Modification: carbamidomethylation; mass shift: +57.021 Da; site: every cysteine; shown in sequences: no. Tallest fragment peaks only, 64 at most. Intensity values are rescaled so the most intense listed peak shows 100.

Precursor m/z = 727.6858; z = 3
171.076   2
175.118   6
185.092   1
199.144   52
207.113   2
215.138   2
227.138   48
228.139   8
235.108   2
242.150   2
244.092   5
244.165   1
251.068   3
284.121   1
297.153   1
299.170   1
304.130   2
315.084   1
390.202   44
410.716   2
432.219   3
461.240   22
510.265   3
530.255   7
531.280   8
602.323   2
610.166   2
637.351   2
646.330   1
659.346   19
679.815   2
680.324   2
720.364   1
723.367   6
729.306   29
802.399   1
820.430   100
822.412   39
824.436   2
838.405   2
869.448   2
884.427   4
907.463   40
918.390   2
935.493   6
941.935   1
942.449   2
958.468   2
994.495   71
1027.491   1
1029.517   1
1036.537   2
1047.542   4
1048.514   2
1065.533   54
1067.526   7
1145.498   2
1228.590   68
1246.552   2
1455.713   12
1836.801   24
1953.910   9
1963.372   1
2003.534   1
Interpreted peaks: 175.118 y1 +R; 432.219 y3 +QE; 659.346 y5 +QV; 822.412 y6 +Y; 935.493 y7 +L; 1036.537 y8 +T; 884.427 y14++; 941.935 y15++ +D; 1953.910 y16 +A; 299.170 b4; 1145.498 b11; 1246.552 b12 +T; 680.324 b13++ +L; 510.265 y8-NH3++
Peptide candidates:
1. GAVADTRDTEQ[Deamidated]TLYQVQER [high]
Modifications: deamidation on Q11 | Chemical formula: C90H145N27O36 | Monoisotopic mass: 2180.0346 Da | Error: +0.5 ppm | Intensity explained: 13% | Cleavages seen: 9 of 18 | Protein: Laminin subunit beta-2 (LAMB2, P55268) | Residues: 1627-1645 | Species: Homo sapiens | Observed mass: 2180.036 Da | Residues the ladder does not order: G1-V3, T6-Q11, Q15-V16, Q17-E18

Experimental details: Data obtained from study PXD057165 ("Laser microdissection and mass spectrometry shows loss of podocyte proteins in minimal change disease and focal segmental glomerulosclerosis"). This sample is of Homo sapiens origin. Sample conditions: material: kidney glomeruli (laser-microdissected, FFPE biopsy); clinical group: membranous nephropathy. Protease used: trypsin. Recorded on Q Exactive.